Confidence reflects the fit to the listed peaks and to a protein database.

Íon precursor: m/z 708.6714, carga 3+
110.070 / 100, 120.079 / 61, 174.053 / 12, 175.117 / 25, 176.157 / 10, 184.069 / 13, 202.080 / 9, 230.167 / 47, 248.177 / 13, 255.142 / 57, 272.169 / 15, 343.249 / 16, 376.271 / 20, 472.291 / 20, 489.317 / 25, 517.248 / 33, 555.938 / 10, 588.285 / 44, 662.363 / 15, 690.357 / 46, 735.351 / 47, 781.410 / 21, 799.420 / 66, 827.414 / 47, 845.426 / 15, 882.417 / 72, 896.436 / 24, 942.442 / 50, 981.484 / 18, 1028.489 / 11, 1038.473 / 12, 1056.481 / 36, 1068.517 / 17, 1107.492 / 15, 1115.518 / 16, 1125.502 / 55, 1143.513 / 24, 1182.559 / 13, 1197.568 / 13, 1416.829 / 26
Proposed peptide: (tmt)-IEW(diox)HDNSVFFAGGMPR - very likely
PTMs: a TMT 6/10/11-plex tag on the N-terminus and dioxidation on W3; Elemental formula: C93[13C]4H139N24[15N]O27S; Calculated mass: 2123.0097 Da; Backbone bonds with an ion: 13 of 15; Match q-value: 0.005; Protein match: Lethal giant larvae homologue 2 domain-containing protein (NEMVEDRAFT_v1g85009, A7RKR7); Residues the ladder does not order: G12-M14
Peak annotations:
imm H: 110.070
imm F: 120.079
y1+: 175.117
internal NS-H2O: 184.069
internal NS: 202.080
intact tag: 230.167
y2-NH3+: 255.142
y2+: 272.169
b1+: 343.249
b2+: 472.291
y5+: 517.248
y6+: 588.285
a3+: 662.363
b3+: 690.357
y7+: 735.351
a4+: 799.420
b4+: 827.414
y8+: 882.417
b5+: 942.442
y9+: 981.484
a6+: 1028.489
b6-H2O+: 1038.473
b6+: 1056.481
y10+: 1068.517
a7+: 1115.518
b7-H2O+: 1125.502
b7+: 1143.513
y11+: 1182.559

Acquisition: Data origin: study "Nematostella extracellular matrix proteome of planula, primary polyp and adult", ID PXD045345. organism=Nematostella vectensis. Conditions of this sample: material: decellularized mesoglea (extracellular matrix). The peptides come from proteins digested with trypsin. Analysis was carried out on Q Exactive.